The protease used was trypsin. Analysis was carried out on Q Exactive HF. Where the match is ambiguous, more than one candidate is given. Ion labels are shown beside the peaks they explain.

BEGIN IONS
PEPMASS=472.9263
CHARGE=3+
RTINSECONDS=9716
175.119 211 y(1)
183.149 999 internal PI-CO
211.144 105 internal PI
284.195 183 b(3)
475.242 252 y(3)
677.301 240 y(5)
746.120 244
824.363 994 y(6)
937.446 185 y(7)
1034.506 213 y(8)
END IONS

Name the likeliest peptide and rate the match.
  GLIVPIFSDYHR	very high

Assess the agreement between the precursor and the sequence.
Theoretical m/z 472.9260; mass error +0.7 ppm.